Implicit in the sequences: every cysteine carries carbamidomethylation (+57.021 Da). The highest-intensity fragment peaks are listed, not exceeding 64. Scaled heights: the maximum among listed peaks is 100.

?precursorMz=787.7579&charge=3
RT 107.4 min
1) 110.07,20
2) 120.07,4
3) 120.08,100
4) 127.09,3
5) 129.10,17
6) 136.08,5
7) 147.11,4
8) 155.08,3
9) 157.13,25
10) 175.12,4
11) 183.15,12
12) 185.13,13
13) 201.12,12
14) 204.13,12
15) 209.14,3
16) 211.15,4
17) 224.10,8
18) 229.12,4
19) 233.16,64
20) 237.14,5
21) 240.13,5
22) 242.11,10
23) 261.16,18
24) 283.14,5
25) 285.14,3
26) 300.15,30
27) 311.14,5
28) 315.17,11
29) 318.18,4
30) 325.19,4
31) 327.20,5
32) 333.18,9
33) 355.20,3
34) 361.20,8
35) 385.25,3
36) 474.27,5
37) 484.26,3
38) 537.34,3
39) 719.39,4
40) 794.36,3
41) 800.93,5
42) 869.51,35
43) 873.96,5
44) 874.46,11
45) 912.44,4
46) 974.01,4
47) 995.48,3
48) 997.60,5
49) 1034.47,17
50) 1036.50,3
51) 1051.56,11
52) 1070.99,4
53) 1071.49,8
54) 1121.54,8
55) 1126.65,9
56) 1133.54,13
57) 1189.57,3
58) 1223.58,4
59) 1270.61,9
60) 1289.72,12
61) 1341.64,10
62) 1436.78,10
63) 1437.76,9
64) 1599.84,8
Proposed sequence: FLGPSLFYFYEKPLNIVEGK
Confidence in the match: 0.99
Modifications: none
Chemical formula: C117H169N23O29
Calculated monoisotopic mass: 2360.2457 Da
Precursor mass error: +2.6 ppm
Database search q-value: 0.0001
Stretches of unproven order: F1-L2, S5-L6, P13-V17
Fragment annotation: 120.08 [F immonium]; 127.09 [int GP-CO]; 129.10 [y1-H2O]; 136.08 [Y immonium]; 147.11 [y1]; 155.08 [int GP]; 183.15 [int PL-CO]; 201.12 [int SL]; 204.13 [y2]; 211.15 [int PL]; 224.10 [int GPS-H2O]; 229.12 [int VE]; 233.16 [a2]; 242.11 [int GPS]; 261.16 [b2]; 283.14 [int FY-CO]; 311.14 [int FY]; 315.17 [y3-H2O]; 318.18 [b3]; 325.19 [int PLN]; 327.20 [int NIV]; 333.18 [y3]; 355.20 [int EKP]; 484.26 [b5-H2O]; 869.51 [y8]; 873.96 [y14 2+]; 974.01 [y16 2+]; 997.60 [y9]; 1126.65 [y10]; 1289.72 [y11]; 1436.78 [y12]; 1599.84 [y13]
Apparently also in the isolation window: ALDIPIFHVNGDDVEAVAHVCELAAEWR/4 at m/z 787.39, with 175.12 [y1]; 185.13 [b2]; 300.15 [b3]; 361.20 [y2]; 1034.47 [y8]; 1133.54 [y9]; 1341.64 [y11]

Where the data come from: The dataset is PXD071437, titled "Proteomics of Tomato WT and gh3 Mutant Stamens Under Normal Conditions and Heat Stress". Sample: Solanum lycopersicum. Sample conditions: strain: Micro-Tom; material: stamens from 10 mm floral buds. Proteolytic enzyme: trypsin. Instrument: Q Exactive.